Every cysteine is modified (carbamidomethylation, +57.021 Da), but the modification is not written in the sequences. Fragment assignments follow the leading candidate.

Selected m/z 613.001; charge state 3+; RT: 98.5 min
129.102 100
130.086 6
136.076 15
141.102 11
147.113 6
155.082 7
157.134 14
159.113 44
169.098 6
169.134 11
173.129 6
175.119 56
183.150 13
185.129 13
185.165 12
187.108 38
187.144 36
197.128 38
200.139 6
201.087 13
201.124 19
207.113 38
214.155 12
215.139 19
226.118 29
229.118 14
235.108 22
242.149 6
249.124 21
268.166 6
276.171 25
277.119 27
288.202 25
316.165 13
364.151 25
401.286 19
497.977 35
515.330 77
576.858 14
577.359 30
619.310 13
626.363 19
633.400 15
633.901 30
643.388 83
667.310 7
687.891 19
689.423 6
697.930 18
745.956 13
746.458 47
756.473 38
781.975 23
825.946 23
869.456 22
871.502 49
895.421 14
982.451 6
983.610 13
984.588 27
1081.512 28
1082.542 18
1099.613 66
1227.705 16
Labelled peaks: {"175.119": "y1", "288.202": "y2", "401.286": "y3", "515.330": "y4", "643.388": "y5", "756.473": "y6", "871.502": "y7", "984.588": "y8", "1099.613": "y9", "1227.705": "y10", "687.891": "y11++", "825.946": "y13++", "869.456": "y14++", "187.108": "b2", "1081.512": "b9", "626.363": "y5-NH3", "169.098": "b2-H2O", "316.165": "b3-H2O", "159.113": "a2", "201.124": "int. DI-CO", "207.113": "int. SF-CO", "214.155": "int. IQ-CO", "229.118": "int. DI", "235.108": "int. SF", "242.149": "int. IQ", "249.124": "int. FE-CO", "276.171": "int. FK", "277.119": "int. FE", "364.151": "int. SFE"}
Peptide call: VSFEFKDIDIQNLLR
Confidence: 99%
Also possible: none in contention
Molecular formula: C84H133N21O25
Backbone bonds with an ion: 13 of 14
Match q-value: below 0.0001
Neutral mass: 1835.981 Da
Order taken from the database: F3-E4

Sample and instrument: The analysed material came from Myxococcus xanthus DK 1622. Recorded for this sample: strain: DK1622 derivative. Digestion of the proteins employed trypsin. Run on Q Exactive.